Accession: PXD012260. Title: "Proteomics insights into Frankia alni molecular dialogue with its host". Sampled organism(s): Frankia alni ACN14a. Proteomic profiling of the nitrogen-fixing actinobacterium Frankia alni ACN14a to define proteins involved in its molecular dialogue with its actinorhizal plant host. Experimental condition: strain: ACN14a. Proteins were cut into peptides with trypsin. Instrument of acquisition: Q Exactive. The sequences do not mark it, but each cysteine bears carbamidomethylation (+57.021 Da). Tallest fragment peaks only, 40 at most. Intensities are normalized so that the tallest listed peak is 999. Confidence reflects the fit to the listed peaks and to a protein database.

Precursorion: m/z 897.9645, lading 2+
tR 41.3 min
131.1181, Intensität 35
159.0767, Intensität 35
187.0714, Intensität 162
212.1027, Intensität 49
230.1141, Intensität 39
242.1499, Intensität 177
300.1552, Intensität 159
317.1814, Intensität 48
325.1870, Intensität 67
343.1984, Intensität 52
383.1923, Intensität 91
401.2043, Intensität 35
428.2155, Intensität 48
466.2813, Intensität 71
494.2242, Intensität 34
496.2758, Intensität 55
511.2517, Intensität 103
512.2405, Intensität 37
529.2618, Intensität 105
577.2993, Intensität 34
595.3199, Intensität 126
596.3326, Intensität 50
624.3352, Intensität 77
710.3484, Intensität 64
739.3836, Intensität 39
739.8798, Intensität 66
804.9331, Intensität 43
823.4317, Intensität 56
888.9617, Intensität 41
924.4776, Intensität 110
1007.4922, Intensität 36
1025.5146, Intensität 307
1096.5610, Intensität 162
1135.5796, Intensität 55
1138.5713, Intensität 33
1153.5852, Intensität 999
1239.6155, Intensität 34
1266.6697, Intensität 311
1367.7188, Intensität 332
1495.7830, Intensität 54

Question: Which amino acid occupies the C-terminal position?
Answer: K, that is, lysine.

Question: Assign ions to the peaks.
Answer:
m/z 466.2813: y3 +YRK
m/z 595.3199: y4 +E
m/z 710.3484: y5 +D
m/z 823.4317: y6 +L
m/z 924.4776: y7 +T
m/z 1096.5610: y9 +AT
m/z 1153.5852: y10 +G
m/z 577.2993: y10^2
m/z 1266.6697: y11 +I
m/z 1367.7188: y12 +T
m/z 1495.7830: y13 +Q
m/z 804.9331: y14^2 +L
m/z 187.0714: b2 +GE
m/z 300.1552: b3 +L
m/z 428.2155: b4 +Q
m/z 529.2618: b5 +T
m/z 1135.5796: y10-H2O
m/z 739.3836: y13-H2O^2
m/z 739.8798: y13-NH3^2
m/z 511.2517: b5-H2O
m/z 512.2405: b5-NH3
m/z 624.3352: b6-H2O
m/z 159.0767: a2
m/z 888.9617: parent-H2O^2
m/z 212.1027: internal QT-H2O
m/z 230.1141: internal QT
m/z 242.1499: internal LQ
m/z 325.1870: internal LQT-H2O
m/z 343.1984: internal LQT

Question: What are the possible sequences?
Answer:
  GELQTIGATTLDEYRK - 99%

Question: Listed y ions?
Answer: y3, y4, y5, y6, y7, y9, y10, y11, y12, y13 and y14.